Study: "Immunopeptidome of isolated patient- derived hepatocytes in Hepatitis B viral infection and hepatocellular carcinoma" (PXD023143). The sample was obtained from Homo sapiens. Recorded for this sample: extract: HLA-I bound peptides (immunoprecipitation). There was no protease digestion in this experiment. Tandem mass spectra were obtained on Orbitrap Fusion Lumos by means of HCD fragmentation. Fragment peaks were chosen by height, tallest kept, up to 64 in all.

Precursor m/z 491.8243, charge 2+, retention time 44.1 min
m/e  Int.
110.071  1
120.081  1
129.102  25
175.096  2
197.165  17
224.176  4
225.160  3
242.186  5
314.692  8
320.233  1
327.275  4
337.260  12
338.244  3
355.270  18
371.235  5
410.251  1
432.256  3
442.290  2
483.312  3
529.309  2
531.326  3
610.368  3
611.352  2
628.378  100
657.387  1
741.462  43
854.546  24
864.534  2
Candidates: {"KLLPVGRTV": "99%"}
Elemental formula: C45H83N13O11; Calculated mass: 981.6335 Da; Precursor mass error: +0.6 ppm; Matched intensity: 82%; Bond coverage: 5 of 8; Protein match: Complement C3 (C3, P01024); Protein positions: 155-163; Stretches of unproven order: G6-V9
Peaks accounted for: 224.176 = b2-H2O+, 225.160 = b2-NH3+, 242.186 = b2+, 314.692 = y6++, 327.275 = a3+, 337.260 = b3-H2O+, 338.244 = b3-NH3+, 355.270 = b3+, 371.235 = y7++, 410.251 = int PVGR, 432.256 = y4+, 483.312 = precursor-NH3++, 531.326 = y5+, 610.368 = y6-H2O+, 611.352 = y6-NH3+, 628.378 = y6+, 741.462 = y7+, 854.546 = y8+